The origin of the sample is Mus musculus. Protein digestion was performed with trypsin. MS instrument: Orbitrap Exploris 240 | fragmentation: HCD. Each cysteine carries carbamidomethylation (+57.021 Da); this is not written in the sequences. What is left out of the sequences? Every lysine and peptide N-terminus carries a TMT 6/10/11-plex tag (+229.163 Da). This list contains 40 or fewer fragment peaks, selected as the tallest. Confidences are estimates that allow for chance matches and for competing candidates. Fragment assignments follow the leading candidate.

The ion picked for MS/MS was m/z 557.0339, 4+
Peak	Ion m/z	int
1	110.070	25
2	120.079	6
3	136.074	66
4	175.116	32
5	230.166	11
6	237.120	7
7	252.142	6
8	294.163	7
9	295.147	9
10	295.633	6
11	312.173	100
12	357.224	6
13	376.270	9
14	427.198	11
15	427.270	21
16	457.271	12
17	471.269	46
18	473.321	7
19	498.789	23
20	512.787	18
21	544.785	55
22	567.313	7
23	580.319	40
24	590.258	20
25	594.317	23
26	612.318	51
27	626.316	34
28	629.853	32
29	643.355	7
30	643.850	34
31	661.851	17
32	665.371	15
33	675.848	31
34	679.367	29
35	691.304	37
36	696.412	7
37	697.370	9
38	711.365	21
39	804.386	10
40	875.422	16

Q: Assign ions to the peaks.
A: 110.070: imm(H), 136.074: imm(Y), 175.116: y1, 230.166: cleaved tag, 294.163: y2-H2O, 295.147: y2-NH3, 295.633: y4²⁺, 312.173: y2, 357.224: b4²⁺, 427.198: y3, 471.269: b6²⁺, 544.785: b7²⁺, 590.258: y4, 626.316: b8²⁺, 675.848: b9²⁺, 691.304: y5, 696.412: b4-NH3, 711.365: b10²⁺, 804.386: y6, 875.422: y7

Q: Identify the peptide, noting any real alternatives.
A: VEVRPMM[Oxidation]YVALTYDHR 95%

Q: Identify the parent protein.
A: Dihydrolipoyllysine-residue succinyltransferase component of 2-oxoglutarate dehydrogenase complex, mitochondrial (Dlst, Q9D2G2), residues 411 to 426.

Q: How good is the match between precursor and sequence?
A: A theoretical m/z of 557.0407 puts the error at -12.2 ppm.

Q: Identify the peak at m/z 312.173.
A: The ion y2 gives the peak at m/z 312.173; it corresponds to the last 2 residues (HR), charge 1+.